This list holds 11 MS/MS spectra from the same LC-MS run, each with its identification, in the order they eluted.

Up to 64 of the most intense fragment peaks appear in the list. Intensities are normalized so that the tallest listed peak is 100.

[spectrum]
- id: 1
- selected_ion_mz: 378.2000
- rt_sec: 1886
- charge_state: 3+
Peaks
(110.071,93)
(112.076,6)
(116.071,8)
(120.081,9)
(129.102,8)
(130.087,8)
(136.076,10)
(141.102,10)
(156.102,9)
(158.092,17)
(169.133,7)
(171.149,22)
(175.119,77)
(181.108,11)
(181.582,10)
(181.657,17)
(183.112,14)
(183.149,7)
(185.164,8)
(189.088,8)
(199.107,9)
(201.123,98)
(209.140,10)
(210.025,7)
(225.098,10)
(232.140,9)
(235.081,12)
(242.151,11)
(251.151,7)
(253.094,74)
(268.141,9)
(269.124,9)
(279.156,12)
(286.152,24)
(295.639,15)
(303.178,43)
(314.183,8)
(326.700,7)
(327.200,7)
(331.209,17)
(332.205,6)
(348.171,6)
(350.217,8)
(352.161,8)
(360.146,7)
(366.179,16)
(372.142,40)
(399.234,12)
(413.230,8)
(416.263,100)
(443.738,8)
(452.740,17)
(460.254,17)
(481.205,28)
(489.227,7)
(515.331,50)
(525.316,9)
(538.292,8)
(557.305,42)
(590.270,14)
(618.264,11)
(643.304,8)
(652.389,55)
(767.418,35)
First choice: DLHDHVIQR (confidence 99%)
Chemical formula: C48H77N17O15 | Monoisotopic mass: 1131.5785 Da | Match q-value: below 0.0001
Fragment assignments: 175.12 (y1); 303.18 (y2); 416.26 (y3); 515.33 (y4); 652.39 (y5); 326.70 (y5(2+)); 767.42 (y6); 452.74 (y7(2+)); 366.18 (b3); 481.21 (b4); 618.26 (b5); 158.09 (y1-17); 286.15 (y2-17); 399.23 (y3-17); 443.74 (y7-18(2+)); 348.17 (b3-18); 201.12 (a2); 590.27 (a5); 225.10 (internal-HD-28); 242.15 (internal-IQ); 251.15 (internal-LH); 253.09 (internal-HD); 350.22 (internal-HVI); 352.16 (internal-DHV); 110.07 (immonium H)

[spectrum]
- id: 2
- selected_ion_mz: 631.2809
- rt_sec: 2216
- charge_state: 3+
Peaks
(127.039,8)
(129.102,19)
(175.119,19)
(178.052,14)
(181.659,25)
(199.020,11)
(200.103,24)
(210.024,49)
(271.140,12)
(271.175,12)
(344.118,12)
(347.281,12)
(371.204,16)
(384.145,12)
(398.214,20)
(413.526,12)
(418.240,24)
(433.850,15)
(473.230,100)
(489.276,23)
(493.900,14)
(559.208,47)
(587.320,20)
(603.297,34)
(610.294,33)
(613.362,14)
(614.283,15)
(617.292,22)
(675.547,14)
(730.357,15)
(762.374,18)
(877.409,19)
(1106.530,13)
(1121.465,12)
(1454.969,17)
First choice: GAAVADSQADEDDSAATAAR (confidence 90%)
Chemical formula: C73H118N24O35 | Monoisotopic mass: 1890.8191 Da | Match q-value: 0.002
Fragment assignments: 175.12 (y1); 418.24 (y4); 489.28 (y5); 762.37 (y8); 1121.47 (y11); 200.10 (b3)

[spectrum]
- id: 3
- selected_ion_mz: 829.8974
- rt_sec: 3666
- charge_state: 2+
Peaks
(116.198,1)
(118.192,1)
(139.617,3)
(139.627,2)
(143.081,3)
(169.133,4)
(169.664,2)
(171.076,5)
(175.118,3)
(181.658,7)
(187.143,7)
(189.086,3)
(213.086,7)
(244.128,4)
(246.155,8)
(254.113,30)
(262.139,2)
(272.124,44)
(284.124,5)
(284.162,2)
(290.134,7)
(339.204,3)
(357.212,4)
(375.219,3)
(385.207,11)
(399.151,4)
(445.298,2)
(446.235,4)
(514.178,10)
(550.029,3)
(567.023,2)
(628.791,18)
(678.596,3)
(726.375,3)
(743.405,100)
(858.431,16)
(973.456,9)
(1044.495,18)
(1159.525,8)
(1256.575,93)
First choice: TSTIPDADDPSIAEAR (confidence 99%)
Chemical formula: C68H111N19O29 | Monoisotopic mass: 1657.7795 Da | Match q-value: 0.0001
Fragment assignments: 175.12 (y1); 246.16 (y2); 446.24 (y4); 743.41 (y7); 858.43 (y8); 973.46 (y9); 1044.50 (y10); 1159.53 (y11); 1256.58 (y12); 628.79 (y12(2+)); 189.09 (b2); 290.13 (b3); 726.38 (y7-17); 171.08 (b2-18); 272.12 (b3-18); 385.21 (b4-18); 262.14 (a3); 213.09 (internal-PD); 284.12 (internal-PDA); 399.15 (internal-PDAD); 514.18 (internal-PDADD)

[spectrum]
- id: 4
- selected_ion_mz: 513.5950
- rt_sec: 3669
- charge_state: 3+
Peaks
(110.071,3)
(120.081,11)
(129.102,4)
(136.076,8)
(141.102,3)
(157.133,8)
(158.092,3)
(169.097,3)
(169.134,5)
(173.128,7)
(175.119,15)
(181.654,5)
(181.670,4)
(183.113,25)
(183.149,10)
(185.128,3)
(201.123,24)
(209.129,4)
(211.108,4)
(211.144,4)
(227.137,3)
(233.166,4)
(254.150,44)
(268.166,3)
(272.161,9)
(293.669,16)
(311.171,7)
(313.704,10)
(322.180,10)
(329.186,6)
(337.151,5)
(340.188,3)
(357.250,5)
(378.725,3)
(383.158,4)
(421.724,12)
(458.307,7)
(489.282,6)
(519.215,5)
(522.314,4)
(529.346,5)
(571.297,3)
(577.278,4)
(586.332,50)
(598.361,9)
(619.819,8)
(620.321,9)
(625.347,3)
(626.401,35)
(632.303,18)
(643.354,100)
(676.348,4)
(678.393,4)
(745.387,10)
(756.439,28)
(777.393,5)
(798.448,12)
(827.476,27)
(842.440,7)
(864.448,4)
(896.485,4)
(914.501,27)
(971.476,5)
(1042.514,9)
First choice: VSNPVAGHTVWTDR (confidence 90%)
Chemical formula: C67H103N21O21 | Monoisotopic mass: 1537.7637 Da | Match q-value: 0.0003
Fragment assignments: 175.12 (y1); 577.28 (y4); 676.35 (y5); 777.39 (y6); 971.48 (y8); 1042.51 (y9); 571.30 (y10(2+)); 619.82 (y11(2+)); 158.09 (y1-17); 169.10 (b2-18); 110.07 (immonium H); 620.32 (y11(2+) 13C)
Likely also present: LSALGPGGLSR (2+), giving 201.12 (b2); 272.16 (b3); 489.28 (y5); 586.33 (y6); 643.35 (y7); 756.44 (y8); 827.48 (y9)

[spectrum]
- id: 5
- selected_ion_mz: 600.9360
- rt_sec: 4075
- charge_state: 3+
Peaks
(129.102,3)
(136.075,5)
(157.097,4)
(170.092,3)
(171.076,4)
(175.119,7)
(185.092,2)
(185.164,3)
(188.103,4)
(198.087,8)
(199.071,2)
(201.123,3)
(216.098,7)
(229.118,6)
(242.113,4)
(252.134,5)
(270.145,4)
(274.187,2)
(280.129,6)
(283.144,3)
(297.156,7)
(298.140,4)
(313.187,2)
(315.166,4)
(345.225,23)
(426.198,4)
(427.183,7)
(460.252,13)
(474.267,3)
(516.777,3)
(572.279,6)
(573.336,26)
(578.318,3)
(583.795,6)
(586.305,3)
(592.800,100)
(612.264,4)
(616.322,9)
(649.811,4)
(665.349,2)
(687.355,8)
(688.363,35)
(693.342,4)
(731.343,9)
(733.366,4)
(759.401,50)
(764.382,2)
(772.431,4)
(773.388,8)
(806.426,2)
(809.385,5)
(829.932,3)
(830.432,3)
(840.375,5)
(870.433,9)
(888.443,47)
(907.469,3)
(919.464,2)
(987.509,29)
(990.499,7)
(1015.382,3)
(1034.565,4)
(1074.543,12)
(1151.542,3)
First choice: YGYGWADSDVAGANAQR (confidence 90%)
Chemical formula: C78H109N23O27 | Monoisotopic mass: 1799.7863 Da | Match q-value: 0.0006
Fragment assignments: 175.12 (y1); 616.32 (y6); 687.36 (y7); 1015.38 (b9); 136.08 (immonium Y)
Likely also present: SPGVYFDETIDKSTDK (3+), giving 185.09 (b2); 242.11 (b3); 578.32 (y5); 693.34 (y6); 806.43 (y7); 907.47 (y8); 1151.54 (y10)

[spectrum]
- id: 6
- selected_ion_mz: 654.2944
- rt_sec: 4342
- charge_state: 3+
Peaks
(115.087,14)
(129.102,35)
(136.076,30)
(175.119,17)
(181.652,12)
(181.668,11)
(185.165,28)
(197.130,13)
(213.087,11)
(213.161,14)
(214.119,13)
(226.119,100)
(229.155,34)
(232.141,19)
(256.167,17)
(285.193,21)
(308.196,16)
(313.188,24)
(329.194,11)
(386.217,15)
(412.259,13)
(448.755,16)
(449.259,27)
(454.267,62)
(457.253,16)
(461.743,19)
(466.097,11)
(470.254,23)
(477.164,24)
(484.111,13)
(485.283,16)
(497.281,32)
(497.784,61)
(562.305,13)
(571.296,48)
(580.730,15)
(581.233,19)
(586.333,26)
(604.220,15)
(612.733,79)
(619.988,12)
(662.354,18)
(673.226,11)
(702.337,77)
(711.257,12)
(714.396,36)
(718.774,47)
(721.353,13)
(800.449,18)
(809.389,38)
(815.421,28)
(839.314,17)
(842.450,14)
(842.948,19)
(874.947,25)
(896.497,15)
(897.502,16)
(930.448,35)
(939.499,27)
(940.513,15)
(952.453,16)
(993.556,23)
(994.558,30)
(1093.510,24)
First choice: GVGVVIPDPC(cam)QQC(cam)M(ox)GDGR (confidence 99%)
Chemical formula: C78H129N25O28S3 | Monoisotopic mass: 1959.8601 Da | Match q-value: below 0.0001
Fragment assignments: 175.12 (y1); 232.14 (y2); 711.26 (y6); 839.31 (y7); 612.73 (y10(2+)); 718.77 (y12(2+)); 214.12 (b3); 313.19 (b4); 412.26 (b5); 580.73 (y10-64(2+)); 604.22 (y10-17(2+)); 129.10 (a2); 285.19 (a4); 581.23 (y10-64(2+) 13C)
Likely also present: VLPPLPQEM(ox)PQQTGVGPR (3+), giving 213.16 (b2); 329.19 (y3); 485.28 (y5); 586.33 (y6); 714.40 (y7); 842.45 (y8); 939.50 (y9)

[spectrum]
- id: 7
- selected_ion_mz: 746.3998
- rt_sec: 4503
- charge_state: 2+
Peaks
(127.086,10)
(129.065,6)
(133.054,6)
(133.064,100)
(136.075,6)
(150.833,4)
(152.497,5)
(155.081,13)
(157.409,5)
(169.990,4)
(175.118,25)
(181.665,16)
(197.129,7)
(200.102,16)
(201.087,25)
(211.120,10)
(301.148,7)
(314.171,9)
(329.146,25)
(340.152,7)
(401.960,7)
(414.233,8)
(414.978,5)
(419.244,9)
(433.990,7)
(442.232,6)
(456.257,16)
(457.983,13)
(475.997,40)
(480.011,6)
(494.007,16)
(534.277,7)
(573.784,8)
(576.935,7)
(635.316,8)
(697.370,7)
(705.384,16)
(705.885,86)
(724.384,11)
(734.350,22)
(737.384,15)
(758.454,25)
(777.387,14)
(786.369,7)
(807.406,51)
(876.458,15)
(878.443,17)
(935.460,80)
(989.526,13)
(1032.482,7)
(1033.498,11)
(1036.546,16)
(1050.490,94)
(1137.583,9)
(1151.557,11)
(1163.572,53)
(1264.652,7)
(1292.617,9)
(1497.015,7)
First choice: ARLDYDALNATLR (confidence 90%)
Chemical formula: C64H106N20O21 | Monoisotopic mass: 1490.7841 Da | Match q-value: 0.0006
Fragment assignments: 175.12 (y1); 758.45 (y7); 1036.55 (y9); 1151.56 (y10); 1264.65 (y11); 456.26 (b4); 734.35 (b6); 211.12 (b2-17); 136.08 (immonium Y)
Likely also present: GAAELDGATATDMLR (2+), giving 129.07 (b2); 200.10 (b3); 329.15 (b4); 419.24 (y3); 442.23 (b5); 635.32 (y5); 786.37 (b9); 807.41 (y7); 878.44 (y8); 935.46 (y9); 1050.49 (y10); 1163.57 (y11); 1292.62 (y12)

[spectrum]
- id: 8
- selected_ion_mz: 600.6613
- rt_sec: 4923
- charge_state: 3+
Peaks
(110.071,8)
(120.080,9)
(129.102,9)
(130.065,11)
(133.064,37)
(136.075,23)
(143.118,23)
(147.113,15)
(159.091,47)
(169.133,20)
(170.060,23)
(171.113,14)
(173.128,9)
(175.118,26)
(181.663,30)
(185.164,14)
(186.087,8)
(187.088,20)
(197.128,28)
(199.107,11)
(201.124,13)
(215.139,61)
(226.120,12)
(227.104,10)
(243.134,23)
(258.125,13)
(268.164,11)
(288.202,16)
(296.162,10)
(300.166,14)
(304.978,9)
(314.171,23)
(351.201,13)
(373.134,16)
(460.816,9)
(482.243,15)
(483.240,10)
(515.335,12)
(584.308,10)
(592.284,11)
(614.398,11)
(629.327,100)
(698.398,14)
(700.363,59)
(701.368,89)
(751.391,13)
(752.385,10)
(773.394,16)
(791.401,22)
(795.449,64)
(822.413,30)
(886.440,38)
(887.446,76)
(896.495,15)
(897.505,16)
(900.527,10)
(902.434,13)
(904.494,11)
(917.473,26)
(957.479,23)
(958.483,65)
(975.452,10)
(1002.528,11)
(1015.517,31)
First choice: LSGLAGEYITPVPAQQR (confidence 90%)
Chemical formula: C80H130N22O25 | Monoisotopic mass: 1798.9577 Da | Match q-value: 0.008
Fragment assignments: 175.12 (y1); 300.17 (y5(2+)); 698.40 (y6); 795.45 (y7); 896.50 (y8); 201.12 (b2); 791.40 (b8); 904.49 (b9); 773.39 (b8-18); 173.13 (a2); 136.08 (immonium Y); 897.51 (y8 13C)
Likely also present: ELAWAPDEIR (2+), giving 243.13 (b2); 288.20 (y2); 314.17 (b3); 629.33 (y5); 700.36 (y6); 886.44 (y7); 957.48 (y8)

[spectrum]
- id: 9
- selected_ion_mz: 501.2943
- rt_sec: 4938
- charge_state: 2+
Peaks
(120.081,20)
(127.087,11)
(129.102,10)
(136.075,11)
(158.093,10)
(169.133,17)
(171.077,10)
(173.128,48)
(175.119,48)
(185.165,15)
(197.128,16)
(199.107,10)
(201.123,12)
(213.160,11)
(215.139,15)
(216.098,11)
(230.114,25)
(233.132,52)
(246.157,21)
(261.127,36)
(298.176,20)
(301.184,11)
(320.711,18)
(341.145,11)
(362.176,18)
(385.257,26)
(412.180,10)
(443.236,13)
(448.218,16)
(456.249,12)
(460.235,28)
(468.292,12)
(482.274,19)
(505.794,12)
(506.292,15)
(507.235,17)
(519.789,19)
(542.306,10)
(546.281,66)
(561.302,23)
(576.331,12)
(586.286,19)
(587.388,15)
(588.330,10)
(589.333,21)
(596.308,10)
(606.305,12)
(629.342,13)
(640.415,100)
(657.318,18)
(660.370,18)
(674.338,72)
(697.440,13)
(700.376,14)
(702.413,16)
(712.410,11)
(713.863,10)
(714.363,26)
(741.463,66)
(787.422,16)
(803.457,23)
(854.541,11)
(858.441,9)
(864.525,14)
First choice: M(ox)ITPAALLR (confidence 99%)
Chemical formula: C44H80N12O12S | Monoisotopic mass: 1000.5739 Da | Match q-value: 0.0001
Fragment assignments: 175.12 (y1); 640.42 (y6); 320.71 (y6(2+)); 741.46 (y7); 854.54 (y8); 261.13 (b2); 362.18 (b3); 158.09 (y1-17); 197.13 (b2-64); 298.18 (b3-64); 233.13 (a2)

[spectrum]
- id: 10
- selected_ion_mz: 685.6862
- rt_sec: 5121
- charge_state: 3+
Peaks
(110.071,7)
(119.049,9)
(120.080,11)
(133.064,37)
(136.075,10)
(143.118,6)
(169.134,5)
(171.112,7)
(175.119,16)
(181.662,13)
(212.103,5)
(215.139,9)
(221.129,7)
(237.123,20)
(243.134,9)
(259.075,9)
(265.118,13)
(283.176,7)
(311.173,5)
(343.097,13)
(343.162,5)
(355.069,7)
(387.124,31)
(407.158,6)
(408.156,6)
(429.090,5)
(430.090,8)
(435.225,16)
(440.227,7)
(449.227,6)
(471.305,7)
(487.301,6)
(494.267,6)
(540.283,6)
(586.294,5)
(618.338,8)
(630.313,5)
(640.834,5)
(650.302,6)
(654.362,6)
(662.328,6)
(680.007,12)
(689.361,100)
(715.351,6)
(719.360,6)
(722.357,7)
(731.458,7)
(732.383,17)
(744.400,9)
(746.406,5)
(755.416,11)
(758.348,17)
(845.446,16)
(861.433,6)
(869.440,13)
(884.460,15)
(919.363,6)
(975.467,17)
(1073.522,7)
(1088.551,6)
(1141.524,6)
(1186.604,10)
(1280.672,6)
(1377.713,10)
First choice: TRNVDEVTASLHNMVAAAR (confidence 90%)
Chemical formula: C84H143N29O29S | Monoisotopic mass: 2054.0327 Da | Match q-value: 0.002
Fragment assignments: 175.12 (y1); 487.30 (y5); 618.34 (y6); 732.38 (y7); 869.44 (y8); 435.23 (y8(2+)); 586.29 (b5); 1073.52 (b10); 1186.60 (b11); 719.36 (b13(2+)); 715.35 (y7-17); 449.23 (b8-18(2+)); 680.01 (precursor-17(3+)); 110.07 (immonium H)

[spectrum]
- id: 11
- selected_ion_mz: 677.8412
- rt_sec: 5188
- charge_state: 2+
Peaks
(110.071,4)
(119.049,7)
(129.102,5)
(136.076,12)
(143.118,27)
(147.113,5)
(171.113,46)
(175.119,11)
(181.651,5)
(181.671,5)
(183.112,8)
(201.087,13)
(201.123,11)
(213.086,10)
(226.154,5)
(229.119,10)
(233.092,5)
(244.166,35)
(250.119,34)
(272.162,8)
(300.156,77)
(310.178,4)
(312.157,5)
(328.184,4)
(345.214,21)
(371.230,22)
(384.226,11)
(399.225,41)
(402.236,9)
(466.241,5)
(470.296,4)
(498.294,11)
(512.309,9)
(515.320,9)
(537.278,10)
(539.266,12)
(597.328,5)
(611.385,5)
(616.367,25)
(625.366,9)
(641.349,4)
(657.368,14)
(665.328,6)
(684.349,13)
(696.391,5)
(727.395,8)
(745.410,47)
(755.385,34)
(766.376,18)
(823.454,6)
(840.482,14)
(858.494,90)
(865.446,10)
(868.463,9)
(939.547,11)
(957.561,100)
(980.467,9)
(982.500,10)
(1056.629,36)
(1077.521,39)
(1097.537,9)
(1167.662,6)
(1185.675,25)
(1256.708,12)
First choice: GTVDNIAFASGFR (confidence 90%)
Chemical formula: C60H91N17O19 | Monoisotopic mass: 1353.6677 Da | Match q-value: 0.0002
Fragment assignments: 175.12 (y1); 466.24 (y4); 537.28 (y5); 684.35 (y6); 755.39 (y7); 868.46 (y8); 1097.54 (y10)
Likely also present: VAEVVLETLGTPK (2+), giving 147.11 (y1); 171.11 (b2); 244.17 (y2); 300.16 (b3); 345.21 (y3); 399.23 (b4); 402.24 (y4); 498.29 (b5); 515.32 (y5); 616.37 (y6); 745.41 (y7); 858.49 (y8); 957.56 (y9); 1056.63 (y10); 1185.68 (y11); 1256.71 (y12)

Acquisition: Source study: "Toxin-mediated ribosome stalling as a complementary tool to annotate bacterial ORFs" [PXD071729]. The sample analysed here came from Mycobacterium tuberculosis H37Rv. For digestion, trypsin was used. MS instrument: Orbitrap Eclipse.